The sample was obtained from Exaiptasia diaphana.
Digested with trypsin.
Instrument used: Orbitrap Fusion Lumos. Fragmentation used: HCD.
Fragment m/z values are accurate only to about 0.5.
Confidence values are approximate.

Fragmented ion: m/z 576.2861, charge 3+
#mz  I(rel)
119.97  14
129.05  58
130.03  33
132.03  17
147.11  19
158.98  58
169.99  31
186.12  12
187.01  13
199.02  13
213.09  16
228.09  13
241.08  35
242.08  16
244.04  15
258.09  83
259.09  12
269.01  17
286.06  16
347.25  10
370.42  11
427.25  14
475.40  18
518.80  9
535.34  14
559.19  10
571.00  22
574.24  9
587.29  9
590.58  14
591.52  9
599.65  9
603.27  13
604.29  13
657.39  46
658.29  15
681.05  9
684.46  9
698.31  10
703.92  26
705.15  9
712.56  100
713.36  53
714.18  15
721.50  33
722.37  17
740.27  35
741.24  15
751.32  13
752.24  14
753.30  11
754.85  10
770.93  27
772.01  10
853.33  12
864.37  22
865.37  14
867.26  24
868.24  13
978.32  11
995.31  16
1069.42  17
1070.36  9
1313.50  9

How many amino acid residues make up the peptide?
A total of 14 residues.

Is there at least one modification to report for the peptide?
Modifications to report: none.

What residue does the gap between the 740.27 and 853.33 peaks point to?
Gap 113.06: leucine or isoleucine (L/I), residue mass 113.08.

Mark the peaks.
m/z 147.11: y1 +K
m/z 347.25: y3 +SL
m/z 603.27: y5 +QQ
m/z 740.27: y6 +H
m/z 853.33: y7 +L
m/z 427.25: y7++
m/z 1069.42: y9 +SE
m/z 535.34: y9++
m/z 599.65: y10++ +E
m/z 1313.50: y11 +D
m/z 657.39: y11++
m/z 721.50: y12++ +Q
m/z 770.93: y13++ +V
m/z 286.06: b2 +WV
m/z 129.05: y1-H2O
m/z 258.09: a2
m/z 475.40: y4 or y12-H2O+++
m/z 158.98: W immonium
m/z 741.24: y6 isotope
m/z 1070.36: y9 isotope

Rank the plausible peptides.
1) WVQDESELHQQSLK (99%)

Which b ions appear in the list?
b2.

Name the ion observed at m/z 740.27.
m/z 740.27 is y6: the last 6 residues (HQQSLK), charge 1+.